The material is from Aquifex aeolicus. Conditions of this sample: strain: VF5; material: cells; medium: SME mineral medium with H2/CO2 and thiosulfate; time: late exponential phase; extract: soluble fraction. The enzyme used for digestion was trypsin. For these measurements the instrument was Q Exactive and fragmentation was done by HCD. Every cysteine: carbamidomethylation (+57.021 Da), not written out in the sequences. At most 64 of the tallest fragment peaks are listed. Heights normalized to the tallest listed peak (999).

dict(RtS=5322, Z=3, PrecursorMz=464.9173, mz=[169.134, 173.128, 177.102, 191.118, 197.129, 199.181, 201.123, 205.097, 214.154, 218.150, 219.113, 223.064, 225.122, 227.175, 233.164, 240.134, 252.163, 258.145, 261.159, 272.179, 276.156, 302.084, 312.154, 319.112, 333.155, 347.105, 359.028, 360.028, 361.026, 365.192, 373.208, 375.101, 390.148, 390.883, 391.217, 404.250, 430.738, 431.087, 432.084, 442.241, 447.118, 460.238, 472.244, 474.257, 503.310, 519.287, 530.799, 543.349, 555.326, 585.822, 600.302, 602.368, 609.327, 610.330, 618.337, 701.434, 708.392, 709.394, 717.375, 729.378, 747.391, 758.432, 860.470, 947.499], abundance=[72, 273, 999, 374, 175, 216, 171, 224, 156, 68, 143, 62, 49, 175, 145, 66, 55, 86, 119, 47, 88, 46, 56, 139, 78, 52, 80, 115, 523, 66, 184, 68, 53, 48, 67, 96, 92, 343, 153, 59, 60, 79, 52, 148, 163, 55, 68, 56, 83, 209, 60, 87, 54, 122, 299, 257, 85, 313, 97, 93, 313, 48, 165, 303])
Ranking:
1. GFQLSLEDVKEK	secure
Elemental formula: C62H101N15O21
Calculated monoisotopic mass: 1391.7296 Da
Intensity explained: 38%
Bonds covered: 9 of 11
From protein: Probable aspartate/prephenate aminotransferase (aspC, O67781)
Species: Aquifex aeolicus
Precursor neutral mass: 1391.730 Da
What each peak is:
mz,ion
177.102,a2
205.097,b2
252.163,y4 2+
258.145,y2-H2O
276.156,y2
333.155,b3
365.192,y6-H2O 2+
404.250,y3
430.738,y7 2+
474.257,y8 2+
503.310,y4
530.799,y9 2+
585.822,y10-H2O 2+
618.337,y5
729.378,y6-H2O
747.391,y6
860.470,y7
947.499,y8